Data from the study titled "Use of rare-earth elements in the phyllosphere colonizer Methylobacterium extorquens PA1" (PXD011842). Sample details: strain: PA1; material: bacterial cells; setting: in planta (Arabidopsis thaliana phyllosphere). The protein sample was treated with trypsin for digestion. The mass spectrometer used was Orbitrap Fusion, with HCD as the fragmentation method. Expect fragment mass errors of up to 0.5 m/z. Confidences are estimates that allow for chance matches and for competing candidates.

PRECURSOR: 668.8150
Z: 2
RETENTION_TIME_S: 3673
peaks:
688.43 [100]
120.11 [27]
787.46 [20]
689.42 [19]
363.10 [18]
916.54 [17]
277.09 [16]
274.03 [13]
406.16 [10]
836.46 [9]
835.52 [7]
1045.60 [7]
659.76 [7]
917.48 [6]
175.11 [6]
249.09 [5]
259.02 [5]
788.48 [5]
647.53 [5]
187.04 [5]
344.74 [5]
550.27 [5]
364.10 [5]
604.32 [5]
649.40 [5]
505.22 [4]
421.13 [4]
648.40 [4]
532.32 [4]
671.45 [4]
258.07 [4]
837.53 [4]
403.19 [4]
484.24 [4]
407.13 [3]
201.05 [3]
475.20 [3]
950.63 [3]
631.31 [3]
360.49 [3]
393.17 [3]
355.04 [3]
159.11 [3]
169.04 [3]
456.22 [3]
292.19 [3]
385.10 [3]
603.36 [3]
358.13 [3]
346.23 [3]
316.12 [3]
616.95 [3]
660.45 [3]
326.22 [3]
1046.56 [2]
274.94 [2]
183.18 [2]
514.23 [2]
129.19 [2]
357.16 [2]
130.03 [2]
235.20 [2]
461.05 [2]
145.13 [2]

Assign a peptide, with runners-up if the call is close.
* GSFEEVPLDGMR (99%)

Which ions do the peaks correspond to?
{"y1": 175.11, "y3": 363.10, "y6": 688.43, "y6++": 344.74, "y7": 787.46, "y8": 916.54, "y9": 1045.60, "b2": 145.13, "b3": 292.19, "b5": 550.27, "b6": 649.40, "y3-NH3": 346.23, "y6-NH3": 671.45, "b4-H2O": 403.19, "b5-H2O": 532.32, "b6-H2O": 631.31, "a4": 393.17, "imm(F)": 120.11, "y3 isotope": 364.10, "y6 isotope": 689.42, "y7 isotope": 788.48, "y8 isotope": 917.48, "y9 isotope": 1046.56}

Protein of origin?
Acetyltransferase component of pyruvate dehydrogenase complex (pdhC, Q8KTE7), residues 237 to 248 (shared; other genes: 2).